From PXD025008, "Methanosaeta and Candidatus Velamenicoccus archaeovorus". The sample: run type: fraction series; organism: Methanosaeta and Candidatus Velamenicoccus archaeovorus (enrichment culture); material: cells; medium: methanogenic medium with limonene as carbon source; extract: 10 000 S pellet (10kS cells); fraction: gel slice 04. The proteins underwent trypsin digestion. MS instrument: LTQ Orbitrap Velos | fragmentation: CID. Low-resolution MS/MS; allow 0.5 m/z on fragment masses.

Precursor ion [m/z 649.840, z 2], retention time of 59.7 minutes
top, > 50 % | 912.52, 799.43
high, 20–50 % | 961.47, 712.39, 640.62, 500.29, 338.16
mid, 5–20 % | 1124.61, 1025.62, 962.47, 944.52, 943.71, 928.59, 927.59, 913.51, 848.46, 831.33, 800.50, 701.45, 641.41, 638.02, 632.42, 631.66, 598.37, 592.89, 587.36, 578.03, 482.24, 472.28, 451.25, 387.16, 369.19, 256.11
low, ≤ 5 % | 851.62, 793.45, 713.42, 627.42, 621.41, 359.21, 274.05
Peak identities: 338.16 y2 +YR, 451.25 y3 +L, 598.37 y4 +F, 712.39 y5 +N, 799.43 y6 +S, 912.52 y7 +I, 1025.62 y8 +I, 578.03 y9(2+) +E, 621.41 y10(2+) +S, 274.05 b3 +GSE, 387.16 b4 +I, 500.29 b5 +I, 587.36 b6 +S, 701.45 b7 +N, 848.46 b8 +F, 961.47 b9 +L, 1124.61 b10 +Y, 256.11 b3-H2O, 369.19 b4-H2O, 482.24 b5-H2O, 831.33 b8-NH3, 944.52 b9-NH3, 359.21 a4, 472.28 a5, 640.62 precursor-H2O(2+), 713.42 y5 isotope, 800.50 y6 isotope, 913.51 y7 isotope, 962.47 b9 isotope
Peptide call: GSEIISNFLYR
Confidence: 99%
Elemental formula: C59H91N15O18 | Theoretical neutral mass: 1297.6667 Da | Intensity explained: 83% | Bond coverage: 10 of 10 | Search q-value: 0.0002 | Neutral mass: 1297.665 Da | Stretches of unproven order: none